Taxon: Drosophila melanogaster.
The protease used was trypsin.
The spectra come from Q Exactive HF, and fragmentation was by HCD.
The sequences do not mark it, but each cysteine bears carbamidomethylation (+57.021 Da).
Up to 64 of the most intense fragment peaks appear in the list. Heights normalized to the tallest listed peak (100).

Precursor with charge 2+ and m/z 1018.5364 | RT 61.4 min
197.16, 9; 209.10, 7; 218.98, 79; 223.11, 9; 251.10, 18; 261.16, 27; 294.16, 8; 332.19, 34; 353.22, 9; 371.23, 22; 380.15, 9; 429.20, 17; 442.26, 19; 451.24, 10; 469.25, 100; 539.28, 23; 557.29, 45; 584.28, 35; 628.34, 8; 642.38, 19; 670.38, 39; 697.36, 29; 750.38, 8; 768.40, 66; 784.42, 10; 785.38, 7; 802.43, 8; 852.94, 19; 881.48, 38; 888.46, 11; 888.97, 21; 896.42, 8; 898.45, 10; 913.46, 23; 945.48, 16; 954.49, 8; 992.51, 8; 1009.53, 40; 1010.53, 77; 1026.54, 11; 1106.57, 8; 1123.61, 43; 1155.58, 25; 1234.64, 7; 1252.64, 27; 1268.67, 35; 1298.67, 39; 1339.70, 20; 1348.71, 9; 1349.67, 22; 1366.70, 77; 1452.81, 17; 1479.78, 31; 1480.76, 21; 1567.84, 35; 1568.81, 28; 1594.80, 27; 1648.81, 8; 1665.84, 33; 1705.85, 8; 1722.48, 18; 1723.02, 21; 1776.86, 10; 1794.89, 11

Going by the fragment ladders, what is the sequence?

Neutral precursor mass: 2035.058 Da, from m/z 1018.5364 at charge 2+.

y ions in order from the C-terminus, measured from water plus a proton (19.018):
y2 261.16: +242.14 = a gap, perhaps E + L/I, or K + N
y3 332.19: +71.03 = A
y4 469.25: +137.06 = H
y5 584.28: +115.03 = D
y6 697.36: +113.08 = L/I
y7 768.40: +71.04 = A
y8 881.48: +113.08 = L/I
y9 1010.53: +129.05 = E
y10 1123.61: +113.08 = L/I
y11 1252.64: +129.03 = E
y12 1366.70: +114.06 = N
y13 1479.78: +113.08 = L/I
y14 1594.80: +115.02 = D
y15 1665.84: +71.04 = A
y16 1794.89: +129.05 = E
Remaining mass between the last y ion and MH+: 241.18 = a gap, perhaps K + L/I

b ladder, read from the N-terminal end, beginning with a proton (1.007):
b 371.23: +370.22 = a gap, left open
b 442.26: +71.03 = A
b 557.29: +115.03 = D
b 670.38: +113.09 = L/I
b 784.42: +114.04 = N
b 913.46: +129.04 = E
b 1026.54: +113.08 = L/I
b 1155.58: +129.04 = E
b 1268.67: +113.09 = L/I
b 1339.70: +71.03 = A

These singly charged ions give only part of the sequence: <gap 241.18>EADLNELELALDHA<gap 242.14>. Each L may be isoleucine.

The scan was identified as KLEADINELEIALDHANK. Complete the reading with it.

The gap of 241.18 is KL, calculated 241.179.
The gap of 242.14 is NK, calculated 242.138.
Calculated mass 2035.059 Da; observed 2035.058 Da.

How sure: 99%
Assignments:
209.10  internal HA
261.16  y2
332.19  y3
353.22  b3-H2O
371.23  b3
429.20  internal LEAD
442.26  b4
451.24  y4-H2O
469.25  y4
539.28  b5-H2O
557.29  b5
584.28  y5
642.38  a6
670.38  b6
697.36  y6
750.38  y7-H2O
768.40  y7
784.42  b7
852.94  b15^2
881.48  y8
888.46  b16^2
888.97  b16^2+i
896.42  b8-NH3
913.46  b8
945.48  b17^2
954.49  y17^2
992.51  y9-H2O
1009.53  prec-H2O^2
1010.53  y9
1026.54  b9
1106.57  y10-NH3
1123.61  y10
1155.58  b10
1234.64  y11-H2O
1252.64  y11
1268.67  b11
1339.70  b12
1349.67  y12-NH3
1366.70  y12
1452.81  b13
1479.78  y13
1567.84  b14
1594.80  y14
1648.81  y15-NH3
1665.84  y15
1776.86  y16-H2O
1794.89  y16